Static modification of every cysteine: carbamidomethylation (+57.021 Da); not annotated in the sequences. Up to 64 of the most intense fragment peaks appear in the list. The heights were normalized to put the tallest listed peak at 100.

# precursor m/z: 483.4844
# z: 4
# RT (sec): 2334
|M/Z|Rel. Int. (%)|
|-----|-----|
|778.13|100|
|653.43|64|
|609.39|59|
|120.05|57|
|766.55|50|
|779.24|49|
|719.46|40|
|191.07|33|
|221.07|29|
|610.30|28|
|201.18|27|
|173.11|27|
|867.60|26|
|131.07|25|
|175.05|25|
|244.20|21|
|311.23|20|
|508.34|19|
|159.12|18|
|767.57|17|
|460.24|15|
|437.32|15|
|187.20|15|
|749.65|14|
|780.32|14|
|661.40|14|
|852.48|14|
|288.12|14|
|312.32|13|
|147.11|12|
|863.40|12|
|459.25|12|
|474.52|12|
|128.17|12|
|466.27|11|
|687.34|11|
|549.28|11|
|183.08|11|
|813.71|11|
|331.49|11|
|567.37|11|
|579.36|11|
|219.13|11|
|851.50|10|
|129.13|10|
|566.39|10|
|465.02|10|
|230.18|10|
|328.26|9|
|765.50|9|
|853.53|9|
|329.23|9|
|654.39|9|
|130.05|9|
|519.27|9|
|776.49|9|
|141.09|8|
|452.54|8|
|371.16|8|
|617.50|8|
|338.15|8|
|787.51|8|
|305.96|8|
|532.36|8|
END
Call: AFSAGGGRPPGLSDSDFHR (0.99)
Modifications: none
Molecular formula: C83H123N27O27
Error: +0.2 ppm
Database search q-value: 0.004
Taxon: Toxoplasma gondii
Precursor neutral mass: 1929.908 Da
Order taken from the database: A1-F2, G6-L12, S15-D16, F17-H18
Ions assigned: 778.13 -> y15^2, 120.05 -> imm(F), 191.07 -> a2, 201.18 -> b2-H2O, 175.05 -> y1, 749.65 -> y14^2, 661.40 -> y5, 288.12 -> b3-H2O or y4^2, 863.40 -> y7, 459.25 -> y3, 687.34 -> b8-NH3, 813.71 -> y16^2, 219.13 -> b2, 776.49 -> y6, 305.96 -> b3

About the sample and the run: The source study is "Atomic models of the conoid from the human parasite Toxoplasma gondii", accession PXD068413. Species sampled: Toxoplasma gondii. Enzyme: trypsin. Mass spectrometer used: Orbitrap Eclipse. Expect fragment mass errors of up to 0.5 m/z.